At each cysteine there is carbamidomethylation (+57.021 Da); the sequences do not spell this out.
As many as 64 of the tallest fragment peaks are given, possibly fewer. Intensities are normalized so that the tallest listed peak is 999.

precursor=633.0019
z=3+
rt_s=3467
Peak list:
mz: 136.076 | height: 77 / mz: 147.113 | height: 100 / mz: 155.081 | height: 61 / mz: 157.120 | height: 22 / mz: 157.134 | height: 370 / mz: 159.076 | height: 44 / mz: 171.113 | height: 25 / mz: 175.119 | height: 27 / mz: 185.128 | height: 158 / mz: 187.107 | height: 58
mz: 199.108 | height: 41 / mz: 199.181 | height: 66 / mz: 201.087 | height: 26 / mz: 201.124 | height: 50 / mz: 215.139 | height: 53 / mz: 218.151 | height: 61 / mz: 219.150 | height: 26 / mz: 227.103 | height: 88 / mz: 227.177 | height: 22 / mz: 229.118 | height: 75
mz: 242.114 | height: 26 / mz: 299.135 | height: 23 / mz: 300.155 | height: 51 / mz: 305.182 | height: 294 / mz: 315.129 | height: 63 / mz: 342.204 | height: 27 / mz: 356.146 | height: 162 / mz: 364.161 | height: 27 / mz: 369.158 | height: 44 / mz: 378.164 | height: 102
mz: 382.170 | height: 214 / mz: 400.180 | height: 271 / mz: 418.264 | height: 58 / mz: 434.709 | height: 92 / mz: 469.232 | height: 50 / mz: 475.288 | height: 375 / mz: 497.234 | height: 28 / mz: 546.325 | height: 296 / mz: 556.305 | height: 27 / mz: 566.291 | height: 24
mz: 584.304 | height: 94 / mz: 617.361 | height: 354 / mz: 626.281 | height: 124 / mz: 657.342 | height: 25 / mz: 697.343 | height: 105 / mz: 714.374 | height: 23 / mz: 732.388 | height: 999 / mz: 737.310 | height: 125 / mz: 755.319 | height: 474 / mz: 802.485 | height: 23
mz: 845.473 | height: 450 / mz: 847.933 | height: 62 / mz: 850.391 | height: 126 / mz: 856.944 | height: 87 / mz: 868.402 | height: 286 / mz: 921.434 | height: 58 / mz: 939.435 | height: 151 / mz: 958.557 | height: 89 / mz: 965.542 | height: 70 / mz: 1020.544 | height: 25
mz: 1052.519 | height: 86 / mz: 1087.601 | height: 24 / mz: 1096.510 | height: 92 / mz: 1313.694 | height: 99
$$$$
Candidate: ALPGSGTPEELLDAAGISAK
Conf.: secure, 99%
Modified residues: none | Elemental formula: C82H137N21O30 | Error: -0.1 ppm | Share of listed intensity explained: 72% | Backbone bonds with an ion: 13 of 19 | Taxon: Frankia alni
Peak labels:
147.113 y1
155.081 internal PG
157.134 a2
159.076 internal GT
171.113 internal GI
185.128 b2
199.108 internal TP
199.181 internal LL-CO
201.124 y2-NH3
218.151 y2
227.103 internal PE
227.177 internal LL
229.118 internal LD
242.114 internal PGS
299.135 internal PGSG
300.155 internal LDA
305.182 y3
315.129 internal DAAG
342.204 internal LLD
356.146 internal PEE
400.180 internal PGSGT
418.264 y4
469.232 internal PEEL
475.288 y5
497.234 internal PGSGTP
546.325 y6
556.305 a7
566.291 b7-H2O
584.304 b7
617.361 y7
697.343 internal PEELLD
714.374 y8-H2O
732.388 y8
845.473 y9
847.933 y18-H2O²⁺
856.944 y18²⁺
921.434 b10-H2O
939.435 b10
958.557 y10
1052.519 b11
1087.601 y11
1313.694 y13

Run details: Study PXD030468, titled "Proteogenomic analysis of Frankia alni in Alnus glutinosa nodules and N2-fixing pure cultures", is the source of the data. Sample organism: Frankia alni. Sample conditions: strain: ACN14a. Cleavage enzyme: trypsin. Source instrument: Q Exactive HF.